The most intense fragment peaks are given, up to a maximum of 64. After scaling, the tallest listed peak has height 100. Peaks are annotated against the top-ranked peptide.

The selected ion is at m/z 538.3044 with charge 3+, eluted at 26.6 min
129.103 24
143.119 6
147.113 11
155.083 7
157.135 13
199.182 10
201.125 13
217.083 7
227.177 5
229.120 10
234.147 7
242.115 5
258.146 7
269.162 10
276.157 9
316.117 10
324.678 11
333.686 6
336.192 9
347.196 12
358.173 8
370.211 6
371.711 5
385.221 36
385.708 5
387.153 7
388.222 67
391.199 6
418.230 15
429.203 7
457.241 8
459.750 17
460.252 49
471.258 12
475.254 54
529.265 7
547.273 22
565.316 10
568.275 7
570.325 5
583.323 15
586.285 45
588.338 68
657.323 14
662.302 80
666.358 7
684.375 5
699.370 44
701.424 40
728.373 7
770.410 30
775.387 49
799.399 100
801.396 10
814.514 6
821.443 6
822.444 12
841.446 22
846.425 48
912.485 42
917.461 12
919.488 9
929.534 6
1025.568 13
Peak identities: 799.399 = b7, 588.338 = y6, 388.222 = y4, 475.254 = y5, 912.485 = b8, 701.424 = y7, 385.221 = b3, 129.103 = y1-H2O, 583.323 = b5, 201.125 = internal IS, 1025.568 = b9, 147.113 = y1, 565.316 = b5-H2O, 199.182 = internal LL-CO, 229.120 = internal ID, 457.241 = y5-H2O, 217.083 = internal TD, 155.083 = internal PG, 666.358 = b6-H2O, 234.147 = y2, 814.514 = y8, 391.199 = b7-H2O++, 370.211 = y4-H2O, 333.686 = b6-H2O++, 929.534 = y9, 570.325 = y6-H2O, 242.115 = internal SPG, 684.375 = b6, 227.177 = internal LL
Shortlist:
1. RIDPTTDLLISPGSK | 99%
PTMs: none
Precursor error: +5.1 ppm
Share of listed intensity explained: 49%
Cleavages seen: 10 of 14
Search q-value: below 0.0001
Protein: Aconitate hydratase A (C3Y92_03145, A0A4P6HY93)
Residues: 316-330
Observed mass: 1611.891 Da
Order not shown by the fragments: R1-D3, P4-T5, P12-G13
Likely co-fragmented peptide: GGKDIDLAALDEAAEK (3+), giving 276.157 = y2, 347.196 = y3, 358.173 = b4, 418.230 = y4, 471.258 = b5, 547.273 = y5, 586.285 = b6, 662.302 = y6, 699.370 = b7, 770.410 = b8, 775.387 = y7, 841.446 = b9, 846.425 = y8, 917.461 = y9

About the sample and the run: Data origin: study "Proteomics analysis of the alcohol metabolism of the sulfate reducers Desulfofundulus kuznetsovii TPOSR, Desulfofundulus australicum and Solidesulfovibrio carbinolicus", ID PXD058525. Conditions of this sample: material: cells; genotype: wild type; treatment: electron donor: methanol; dose: 20 mM; medium: sulfate basal medium with cobalt and vitamin B12; time: mid-exponential phase. The proteins were cleaved with trypsin. The instrument was Orbitrap Exploris 480, and the fragmentation method was HCD.